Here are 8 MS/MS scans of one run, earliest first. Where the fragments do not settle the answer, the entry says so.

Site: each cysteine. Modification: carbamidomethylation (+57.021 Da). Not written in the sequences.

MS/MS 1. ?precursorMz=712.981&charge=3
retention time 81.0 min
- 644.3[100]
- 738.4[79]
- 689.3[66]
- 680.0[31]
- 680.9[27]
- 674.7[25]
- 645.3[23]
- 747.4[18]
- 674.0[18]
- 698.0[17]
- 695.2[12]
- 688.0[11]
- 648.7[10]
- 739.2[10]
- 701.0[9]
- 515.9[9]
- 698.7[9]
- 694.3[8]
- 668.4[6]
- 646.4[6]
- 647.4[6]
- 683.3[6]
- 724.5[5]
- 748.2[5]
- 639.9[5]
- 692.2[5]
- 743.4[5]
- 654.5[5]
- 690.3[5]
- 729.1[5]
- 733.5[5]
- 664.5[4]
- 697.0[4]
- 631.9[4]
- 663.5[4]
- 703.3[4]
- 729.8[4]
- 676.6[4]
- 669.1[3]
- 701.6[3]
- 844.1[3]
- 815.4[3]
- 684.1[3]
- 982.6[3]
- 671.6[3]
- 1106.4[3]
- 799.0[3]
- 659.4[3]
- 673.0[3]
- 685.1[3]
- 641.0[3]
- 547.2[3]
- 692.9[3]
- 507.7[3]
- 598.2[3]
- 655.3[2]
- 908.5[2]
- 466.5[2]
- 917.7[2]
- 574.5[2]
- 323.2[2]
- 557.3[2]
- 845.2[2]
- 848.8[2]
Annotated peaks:
644.3: y5
743.4: y6
698.0: b12^2
747.4: b13^2
598.2: b11-H3PO4^2
648.7: b12-H3PO4^2
698.7: b13-H3PO4^2
738.4: y13^2 or b13-H2O^2
680.0: prec-H3PO4^3
645.3: y5+i
Leading candidate: KS[Phospho]S[Phospho]TVSEDVEATVPMLQR [toss-up, 45%]; KS[Phospho]ST[Phospho]VSEDVEATVPMLQR [long shot, 10%]; KS[Phospho]STVS[Phospho]EDVEATVPMLQR [long shot, 10%]; KSS[Phospho]T[Phospho]VSEDVEATVPMLQR [long shot, 10%]

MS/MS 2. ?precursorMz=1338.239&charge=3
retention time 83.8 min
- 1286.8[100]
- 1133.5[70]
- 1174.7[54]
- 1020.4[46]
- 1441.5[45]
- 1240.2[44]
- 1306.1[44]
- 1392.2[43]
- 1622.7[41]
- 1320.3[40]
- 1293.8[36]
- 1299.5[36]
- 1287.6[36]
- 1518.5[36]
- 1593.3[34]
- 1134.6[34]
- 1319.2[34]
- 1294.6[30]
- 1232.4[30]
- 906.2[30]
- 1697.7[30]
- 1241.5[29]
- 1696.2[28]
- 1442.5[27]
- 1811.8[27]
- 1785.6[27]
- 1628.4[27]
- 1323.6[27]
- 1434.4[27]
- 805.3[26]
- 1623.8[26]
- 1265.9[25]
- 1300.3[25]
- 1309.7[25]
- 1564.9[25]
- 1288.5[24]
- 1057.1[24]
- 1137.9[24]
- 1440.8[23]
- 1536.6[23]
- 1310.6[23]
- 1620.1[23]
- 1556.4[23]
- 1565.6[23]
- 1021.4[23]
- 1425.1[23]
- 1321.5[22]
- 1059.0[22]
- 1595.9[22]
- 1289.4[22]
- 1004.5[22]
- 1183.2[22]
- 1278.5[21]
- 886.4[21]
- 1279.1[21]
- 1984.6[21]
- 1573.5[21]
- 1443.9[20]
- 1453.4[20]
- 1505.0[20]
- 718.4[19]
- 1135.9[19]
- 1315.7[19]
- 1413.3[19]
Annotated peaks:
718.4: y6
805.3: y7
1020.4: y9
1133.5: y10
1232.4: y11
1434.4: y13
1622.7: y15
1286.8: y24^2
1628.4: y31^2
886.4: b8
1240.2: b11
1441.5: b13
1440.8: b27^2
1505.0: b29-H3PO4^2
906.2: y8 or b17^2
1021.4: y9+i
1134.6: y10+i
1442.5: b13+i
1623.8: y15+i
Leading candidate: KSMS[Phospho]EDAGPQESNPSADDFTSESTSDVLNTSLETVTR [toss-up, 40%]; KS[Phospho]MSEDAGPQESNPSADDFTSESTSDVLNTSLETVTR [toss-up, 40%]

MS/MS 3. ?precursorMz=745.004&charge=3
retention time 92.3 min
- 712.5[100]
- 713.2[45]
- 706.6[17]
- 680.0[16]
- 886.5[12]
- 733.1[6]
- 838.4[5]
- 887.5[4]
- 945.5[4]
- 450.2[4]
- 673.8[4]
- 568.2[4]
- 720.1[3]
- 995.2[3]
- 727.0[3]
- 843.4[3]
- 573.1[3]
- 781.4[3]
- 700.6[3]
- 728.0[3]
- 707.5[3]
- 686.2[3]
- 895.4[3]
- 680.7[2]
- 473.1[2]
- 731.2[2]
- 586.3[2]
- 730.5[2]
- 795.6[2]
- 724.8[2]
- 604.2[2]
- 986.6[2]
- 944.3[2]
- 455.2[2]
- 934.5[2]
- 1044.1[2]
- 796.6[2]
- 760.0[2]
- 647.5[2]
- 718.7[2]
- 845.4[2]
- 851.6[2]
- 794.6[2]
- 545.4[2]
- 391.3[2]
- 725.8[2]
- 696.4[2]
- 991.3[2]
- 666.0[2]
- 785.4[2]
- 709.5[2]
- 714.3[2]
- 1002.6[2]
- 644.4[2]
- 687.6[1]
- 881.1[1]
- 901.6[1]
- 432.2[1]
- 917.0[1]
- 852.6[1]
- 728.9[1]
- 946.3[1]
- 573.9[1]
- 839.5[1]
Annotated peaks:
781.4: y7
573.1: y10^2
843.4: y15^2
727.0: b12^2
986.6: b17^2
450.2: b4-H3PO4
886.5: b7-NH3
995.2: b18-H3PO4^2
712.5: prec-H3PO4^3
887.5: b7-NH3+i
Leading candidate: [Gln->pyro-Glu]-QRS[Phospho]LS[Phospho]TSGESLYHVLGLDK [toss-up, 60%]; [Gln->pyro-Glu]-QRS[Phospho]LSTS[Phospho]GESLYHVLGLDK [long shot, 20%]; [Gln->pyro-Glu]-QRS[Phospho]LST[Phospho]SGESLYHVLGLDK [long shot, 10%]

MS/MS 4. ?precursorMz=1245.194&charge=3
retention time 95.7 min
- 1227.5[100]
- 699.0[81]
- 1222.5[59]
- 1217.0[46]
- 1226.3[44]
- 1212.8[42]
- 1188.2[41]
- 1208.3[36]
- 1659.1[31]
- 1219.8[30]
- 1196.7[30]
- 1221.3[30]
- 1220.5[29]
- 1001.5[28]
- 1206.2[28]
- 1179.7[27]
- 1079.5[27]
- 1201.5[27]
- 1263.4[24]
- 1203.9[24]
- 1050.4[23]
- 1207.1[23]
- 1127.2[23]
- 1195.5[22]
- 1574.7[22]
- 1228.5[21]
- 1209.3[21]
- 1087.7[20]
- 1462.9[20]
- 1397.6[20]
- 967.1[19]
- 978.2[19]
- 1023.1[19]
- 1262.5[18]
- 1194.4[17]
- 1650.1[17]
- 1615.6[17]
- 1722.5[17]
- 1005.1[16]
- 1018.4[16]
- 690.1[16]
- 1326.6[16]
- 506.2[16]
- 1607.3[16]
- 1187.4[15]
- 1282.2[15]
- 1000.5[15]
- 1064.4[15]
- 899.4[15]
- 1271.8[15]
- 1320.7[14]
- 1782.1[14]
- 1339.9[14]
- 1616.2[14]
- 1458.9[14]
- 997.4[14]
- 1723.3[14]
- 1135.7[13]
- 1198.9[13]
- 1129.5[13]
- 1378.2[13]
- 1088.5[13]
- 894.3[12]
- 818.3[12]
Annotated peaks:
506.2: y4
1000.5: y9
1087.7: y10
699.0: y13^2
899.4: y16^2
1023.1: y18^2
1179.7: y21^2
1208.3: y22^2
1262.5: b11
1050.4: b19^2
1212.8: prec-H3PO4^3
Leading candidate: AEEEECENDGVGGSLLCSYGT[Phospho]PPDSPGNLLSFPR [toss-up, 60%]; AEEEECENDGVGGSLLCSY[Phospho]GTPPDSPGNLLSFPR [long shot, 15%]; AEEEECENDGVGGSLLCSYGTPPDS[Phospho]PGNLLSFPR [long shot, 10%]

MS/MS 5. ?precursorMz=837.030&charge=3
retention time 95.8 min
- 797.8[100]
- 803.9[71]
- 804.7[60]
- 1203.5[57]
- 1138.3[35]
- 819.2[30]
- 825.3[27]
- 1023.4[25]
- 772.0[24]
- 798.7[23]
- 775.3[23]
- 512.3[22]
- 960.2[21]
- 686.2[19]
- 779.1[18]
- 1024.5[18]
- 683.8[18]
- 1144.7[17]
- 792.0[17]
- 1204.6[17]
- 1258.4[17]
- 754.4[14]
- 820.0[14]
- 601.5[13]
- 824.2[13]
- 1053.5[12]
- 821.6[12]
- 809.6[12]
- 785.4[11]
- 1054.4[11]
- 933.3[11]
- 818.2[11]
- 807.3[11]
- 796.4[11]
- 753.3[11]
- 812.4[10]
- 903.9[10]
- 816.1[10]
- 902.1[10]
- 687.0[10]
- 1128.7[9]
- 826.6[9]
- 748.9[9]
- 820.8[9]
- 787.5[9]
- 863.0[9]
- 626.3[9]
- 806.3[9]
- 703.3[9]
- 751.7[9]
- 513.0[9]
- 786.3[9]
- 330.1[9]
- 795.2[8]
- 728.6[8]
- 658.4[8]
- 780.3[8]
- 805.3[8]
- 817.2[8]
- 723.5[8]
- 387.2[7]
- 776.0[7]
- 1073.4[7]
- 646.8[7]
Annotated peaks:
825.3: y6
1023.4: y8
512.3: y8^2
1138.3: y9
626.3: y10^2
775.3: y13^2
903.9: y15^2
703.3: b6
960.2: b8
1073.4: b9
1258.4: b11
807.3: y6-H2O
803.9: prec-H3PO4^3
1024.5: y8+i
Leading candidate: DEDDVEQELANLDPTWVES[Phospho]PK [very likely, 90%]

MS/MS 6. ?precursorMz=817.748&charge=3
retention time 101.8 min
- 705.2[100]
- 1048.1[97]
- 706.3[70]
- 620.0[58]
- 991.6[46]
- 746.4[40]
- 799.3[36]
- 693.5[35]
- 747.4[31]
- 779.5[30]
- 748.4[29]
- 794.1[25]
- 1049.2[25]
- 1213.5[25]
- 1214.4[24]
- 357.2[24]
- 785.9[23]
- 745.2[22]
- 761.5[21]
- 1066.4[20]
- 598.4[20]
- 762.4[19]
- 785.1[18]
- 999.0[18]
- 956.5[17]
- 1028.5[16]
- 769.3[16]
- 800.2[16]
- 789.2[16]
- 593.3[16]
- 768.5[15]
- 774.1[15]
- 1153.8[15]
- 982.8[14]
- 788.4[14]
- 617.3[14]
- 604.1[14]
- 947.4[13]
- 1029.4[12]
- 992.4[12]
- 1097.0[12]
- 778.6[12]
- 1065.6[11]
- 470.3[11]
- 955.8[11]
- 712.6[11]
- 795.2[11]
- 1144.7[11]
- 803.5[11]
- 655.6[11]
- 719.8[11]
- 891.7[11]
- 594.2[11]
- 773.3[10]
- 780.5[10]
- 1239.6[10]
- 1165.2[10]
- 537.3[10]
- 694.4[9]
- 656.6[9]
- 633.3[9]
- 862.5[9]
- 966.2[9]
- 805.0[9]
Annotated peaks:
357.2: y3
470.3: y4
598.4: y6
1028.5: y10
620.0: y12^2
693.5: y13^2
1066.4: b9
1213.5: b10
712.6: b12^2
991.6: b18^2
1048.1: b19^2
999.0: b19-H3PO4^2
1029.4: y10+i
Leading candidate: VIST[Phospho]PPT[Phospho]PIFPISDDIGAIPIK [toss-up, 45%]; VIS[Phospho]TPPT[Phospho]PIFPISDDIGAIPIK [long shot, 25%]; VIS[Phospho]T[Phospho]PPTPIFPISDDIGAIPIK [long shot, 20%]

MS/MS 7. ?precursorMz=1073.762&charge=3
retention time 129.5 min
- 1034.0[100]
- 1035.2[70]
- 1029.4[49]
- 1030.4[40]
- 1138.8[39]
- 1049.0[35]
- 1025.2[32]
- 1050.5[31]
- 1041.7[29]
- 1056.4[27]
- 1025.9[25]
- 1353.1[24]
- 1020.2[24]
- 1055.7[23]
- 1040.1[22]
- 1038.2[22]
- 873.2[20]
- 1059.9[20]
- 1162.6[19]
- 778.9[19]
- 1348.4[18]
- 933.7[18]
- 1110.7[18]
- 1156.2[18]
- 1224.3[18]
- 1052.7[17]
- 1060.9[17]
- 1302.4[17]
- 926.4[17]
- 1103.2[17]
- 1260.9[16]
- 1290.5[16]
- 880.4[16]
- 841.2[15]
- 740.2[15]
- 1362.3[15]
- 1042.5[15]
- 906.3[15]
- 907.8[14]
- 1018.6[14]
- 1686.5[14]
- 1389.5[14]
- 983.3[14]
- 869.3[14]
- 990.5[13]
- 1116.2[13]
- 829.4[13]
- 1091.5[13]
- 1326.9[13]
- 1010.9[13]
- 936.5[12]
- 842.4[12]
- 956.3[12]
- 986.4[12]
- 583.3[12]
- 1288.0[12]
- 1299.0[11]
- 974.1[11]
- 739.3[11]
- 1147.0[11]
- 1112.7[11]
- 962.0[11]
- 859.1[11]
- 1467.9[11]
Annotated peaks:
740.2: y6
841.2: y7
1224.3: y10
1686.5: y14
907.8: y16^2
1029.4: y18^2
1353.1: y23^2
869.3: b16^2
1326.9: b24^2
739.3: b7-H2O
Leading candidate: QGVDDIEKFEDEGAGFEESS[Phospho]ETGDYEEK [toss-up, 55%]; QGVDDIEKFEDEGAGFEES[Phospho]SETGDYEEK [long shot, 20%]; QGVDDIEKFEDEGAGFEESSETGDY[Phospho]EEK [long shot, 5%]; QGVDDIEKFEDEGAGFEESSET[Phospho]GDYEEK [long shot, 5%]

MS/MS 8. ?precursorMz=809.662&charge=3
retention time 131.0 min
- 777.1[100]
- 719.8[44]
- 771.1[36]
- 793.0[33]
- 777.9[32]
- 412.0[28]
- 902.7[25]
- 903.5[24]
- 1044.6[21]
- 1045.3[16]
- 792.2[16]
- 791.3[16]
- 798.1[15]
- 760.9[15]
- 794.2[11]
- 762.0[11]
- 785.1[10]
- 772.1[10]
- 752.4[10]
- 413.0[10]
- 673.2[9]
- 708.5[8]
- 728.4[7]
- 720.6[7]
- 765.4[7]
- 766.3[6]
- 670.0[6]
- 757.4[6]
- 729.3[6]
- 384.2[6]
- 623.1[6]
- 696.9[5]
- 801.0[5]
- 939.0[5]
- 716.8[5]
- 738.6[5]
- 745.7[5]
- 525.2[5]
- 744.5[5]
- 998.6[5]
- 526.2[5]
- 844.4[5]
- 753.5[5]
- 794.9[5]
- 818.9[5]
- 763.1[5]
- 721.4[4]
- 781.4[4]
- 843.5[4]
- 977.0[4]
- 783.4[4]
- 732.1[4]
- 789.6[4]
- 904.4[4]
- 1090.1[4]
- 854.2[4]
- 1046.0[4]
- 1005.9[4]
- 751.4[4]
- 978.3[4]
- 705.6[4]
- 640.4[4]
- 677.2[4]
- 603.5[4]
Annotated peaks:
673.2: y5
843.5: y7
818.9: y13^2
1044.6: y18^2
752.4: y19^3
623.1: b6
791.3: b8
793.0: b14^2
525.2: b6-H3PO4
902.7: b17-H3PO4^2 or y15^2
777.1: prec-H3PO4^3
Leading candidate: DGS[Phospho]PDAPAT[Phospho]PEKEEVAFSEYK [very likely, 90%]

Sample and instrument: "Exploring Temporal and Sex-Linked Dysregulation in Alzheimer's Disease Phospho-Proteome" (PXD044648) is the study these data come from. Organism: Mus musculus. Global hippocampal phosphoproteome profiling of the 5XFAD familial Alzheimer's disease mouse model versus wild-type mice across three ages (three, six and nine months) with equal numbers of males and females. These runs belong to the nine-month time point. Hippocampus lysed in 2% SDS with protease/phosphatase inhibitors, FASP digestion with LysC/trypsin, C18 desalting, TiO2 phosphopeptide enrichment; 300 ng injected, randomized; NanoAcquity UPLC with Orbitrap Elite LC-MS/MS. Conditions of this sample: material: hippocampus; time: 9 months of age; extract: TiO2-enriched phosphopeptides. The peptides come from proteins digested with trypsin. Acquired on LTQ Orbitrap Elite with CID. Fragments were measured at unit resolution, so match them within 0.5 m/z.